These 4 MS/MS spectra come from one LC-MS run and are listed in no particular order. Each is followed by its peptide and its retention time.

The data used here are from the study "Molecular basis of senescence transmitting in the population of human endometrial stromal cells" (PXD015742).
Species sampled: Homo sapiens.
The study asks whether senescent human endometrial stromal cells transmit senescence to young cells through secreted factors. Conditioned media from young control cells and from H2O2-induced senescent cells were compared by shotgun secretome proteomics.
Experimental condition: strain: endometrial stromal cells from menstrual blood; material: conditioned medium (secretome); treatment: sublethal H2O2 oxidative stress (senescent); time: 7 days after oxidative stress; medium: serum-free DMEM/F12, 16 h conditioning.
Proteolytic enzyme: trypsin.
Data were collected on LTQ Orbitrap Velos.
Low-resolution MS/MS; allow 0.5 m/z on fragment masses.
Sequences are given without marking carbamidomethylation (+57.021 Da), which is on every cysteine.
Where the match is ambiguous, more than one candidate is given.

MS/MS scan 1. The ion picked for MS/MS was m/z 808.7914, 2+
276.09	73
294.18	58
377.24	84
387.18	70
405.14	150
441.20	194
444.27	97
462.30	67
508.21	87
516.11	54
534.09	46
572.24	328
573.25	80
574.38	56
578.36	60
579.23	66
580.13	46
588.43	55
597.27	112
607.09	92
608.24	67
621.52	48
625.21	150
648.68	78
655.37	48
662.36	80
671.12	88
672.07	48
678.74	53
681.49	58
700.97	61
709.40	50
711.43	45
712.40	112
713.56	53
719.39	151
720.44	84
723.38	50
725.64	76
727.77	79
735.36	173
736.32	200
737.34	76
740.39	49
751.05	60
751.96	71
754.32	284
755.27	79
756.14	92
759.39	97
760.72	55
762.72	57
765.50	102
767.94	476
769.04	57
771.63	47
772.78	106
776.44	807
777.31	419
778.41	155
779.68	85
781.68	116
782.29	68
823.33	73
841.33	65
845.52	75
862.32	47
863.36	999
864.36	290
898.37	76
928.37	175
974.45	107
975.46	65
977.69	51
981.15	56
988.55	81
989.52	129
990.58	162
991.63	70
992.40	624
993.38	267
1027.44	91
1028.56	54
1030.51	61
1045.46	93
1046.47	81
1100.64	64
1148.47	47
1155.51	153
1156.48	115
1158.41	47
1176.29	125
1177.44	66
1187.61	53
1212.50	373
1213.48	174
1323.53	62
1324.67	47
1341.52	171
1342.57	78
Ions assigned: {"y2+": 294.18, "y3+": 441.20, "y4+": 572.24, "y5+": 719.39, "y6+": 776.44, "y7+": 863.36, "y8+": 992.40, "y9+": 1155.51, "y9++": 578.36, "y10+": 1212.50, "y11+": 1341.52, "b2+": 276.09, "b3+": 405.14, "b5+": 625.21, "b6+": 754.32, "b7+": 841.33, "b8+": 898.37, "b9+": 1045.46, "b10+": 1176.29, "y8-H2O+": 974.45, "b3-H2O+": 387.18, "b4-H2O+": 444.27, "b6-H2O+": 736.32, "b7-H2O+": 823.33, "b9-H2O+": 1027.44, "b10-H2O+": 1158.41, "a3+": 377.24, "a5+": 597.27, "a10+": 1148.47, "y10++ or b5-H2O+": 607.09, "y4+ isotope": 573.25, "y5+ isotope": 720.44, "b6-H2O+ isotope": 737.34, "b6+ isotope": 755.27, "y6+ isotope": 777.31, "y7+ isotope": 864.36, "y8+ isotope": 993.38, "b9-H2O+ isotope": 1028.56, "y9+ isotope": 1156.48, "b10+ isotope": 1177.44, "y10+ isotope": 1213.48, "y11+ isotope": 1342.57}
Peptide candidates:
#1 CDEGYESGFMM(ox)M(ox)K, probability 98%
Elution time: 33.7 minutes

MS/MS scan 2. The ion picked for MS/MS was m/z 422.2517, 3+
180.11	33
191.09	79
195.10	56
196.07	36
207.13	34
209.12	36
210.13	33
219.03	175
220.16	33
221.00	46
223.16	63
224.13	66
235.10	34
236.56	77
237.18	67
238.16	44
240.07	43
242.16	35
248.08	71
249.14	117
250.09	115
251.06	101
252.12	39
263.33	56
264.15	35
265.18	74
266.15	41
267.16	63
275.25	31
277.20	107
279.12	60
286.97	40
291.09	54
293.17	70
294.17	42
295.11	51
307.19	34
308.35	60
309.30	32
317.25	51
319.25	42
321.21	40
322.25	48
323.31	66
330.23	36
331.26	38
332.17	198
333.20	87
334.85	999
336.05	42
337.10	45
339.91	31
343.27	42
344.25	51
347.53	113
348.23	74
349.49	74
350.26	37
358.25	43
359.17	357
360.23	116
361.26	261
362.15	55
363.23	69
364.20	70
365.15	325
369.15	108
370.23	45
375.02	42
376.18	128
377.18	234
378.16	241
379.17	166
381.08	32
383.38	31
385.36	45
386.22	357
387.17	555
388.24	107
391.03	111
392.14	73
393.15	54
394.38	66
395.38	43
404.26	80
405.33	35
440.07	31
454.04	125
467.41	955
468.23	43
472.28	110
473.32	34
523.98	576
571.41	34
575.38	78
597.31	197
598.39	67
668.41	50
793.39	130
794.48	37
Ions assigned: {"y3+": 359.17, "y4+": 472.28, "y5+": 571.41, "y6+": 668.41, "y6++": 334.85, "y9++": 467.41, "y10++": 523.98, "b2+": 219.03, "b3+": 332.17, "b7++": 347.53, "b8+": 793.39, "b9++": 454.04, "y7-H2O++": 361.26, "a2+": 191.09, "b6+ or y11++": 597.31, "y3+ isotope": 360.23, "y4+ isotope": 473.32, "b8+ isotope": 794.48}
Peptide candidates:
#1 AFIPPAPVLPSR, probability 99%
Elution time: 41.5 minutes

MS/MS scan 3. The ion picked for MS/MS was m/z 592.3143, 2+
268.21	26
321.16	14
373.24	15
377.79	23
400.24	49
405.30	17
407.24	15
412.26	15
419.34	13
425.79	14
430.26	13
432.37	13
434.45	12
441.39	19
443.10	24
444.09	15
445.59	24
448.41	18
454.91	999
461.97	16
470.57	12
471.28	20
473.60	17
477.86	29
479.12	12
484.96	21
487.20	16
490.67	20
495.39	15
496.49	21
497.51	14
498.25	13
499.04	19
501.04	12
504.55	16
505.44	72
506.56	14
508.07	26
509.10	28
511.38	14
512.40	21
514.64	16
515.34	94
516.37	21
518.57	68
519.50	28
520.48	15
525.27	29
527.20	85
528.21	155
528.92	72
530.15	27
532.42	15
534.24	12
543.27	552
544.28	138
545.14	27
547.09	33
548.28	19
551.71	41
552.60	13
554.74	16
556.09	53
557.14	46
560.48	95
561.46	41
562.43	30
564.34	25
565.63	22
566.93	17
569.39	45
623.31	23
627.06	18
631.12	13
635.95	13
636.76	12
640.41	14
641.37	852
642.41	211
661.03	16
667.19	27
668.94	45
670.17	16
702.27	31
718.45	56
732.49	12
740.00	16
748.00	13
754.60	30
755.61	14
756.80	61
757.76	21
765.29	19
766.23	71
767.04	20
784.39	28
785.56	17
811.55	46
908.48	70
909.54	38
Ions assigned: {"y4+": 400.24, "y6+": 544.28, "y7+": 641.37, "y9+": 811.55, "y10+": 908.48, "y10++": 454.91, "y11++": 528.21, "b6+": 543.27, "b9+": 784.39, "y6-NH3+": 527.20, "b6-H2O+": 525.27, "a6+": 515.34, "y6+ isotope": 545.14, "y7+ isotope": 642.41, "b9+ isotope": 785.56, "y10+ isotope": 909.54}
Peptide candidates:
#1 AGFPGLPGSPGAR, probability 99%
Elution time: 37.9 minutes

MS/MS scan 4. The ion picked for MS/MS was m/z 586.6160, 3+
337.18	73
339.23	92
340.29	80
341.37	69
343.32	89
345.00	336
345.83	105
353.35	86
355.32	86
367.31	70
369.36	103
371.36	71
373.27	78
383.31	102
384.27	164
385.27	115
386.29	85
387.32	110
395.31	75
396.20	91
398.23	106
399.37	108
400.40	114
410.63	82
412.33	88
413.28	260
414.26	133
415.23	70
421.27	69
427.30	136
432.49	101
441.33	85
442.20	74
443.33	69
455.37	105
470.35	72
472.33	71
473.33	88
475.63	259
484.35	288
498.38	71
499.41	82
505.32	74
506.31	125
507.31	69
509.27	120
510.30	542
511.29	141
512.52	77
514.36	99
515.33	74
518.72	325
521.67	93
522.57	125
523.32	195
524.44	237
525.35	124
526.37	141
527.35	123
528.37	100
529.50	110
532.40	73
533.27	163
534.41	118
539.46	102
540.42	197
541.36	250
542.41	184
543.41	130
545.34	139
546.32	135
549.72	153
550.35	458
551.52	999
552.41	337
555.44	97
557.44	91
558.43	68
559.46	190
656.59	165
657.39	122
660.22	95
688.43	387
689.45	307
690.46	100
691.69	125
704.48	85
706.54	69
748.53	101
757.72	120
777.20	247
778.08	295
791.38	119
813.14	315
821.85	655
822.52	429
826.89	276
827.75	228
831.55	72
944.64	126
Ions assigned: {"y6+": 660.22, "y7+": 791.38, "b9++": 484.35, "b15++": 821.85}
Peptide candidates:
#1 HNPTGTVLFMGQVMEP, probability 99%
Elution time: 48.6 minutes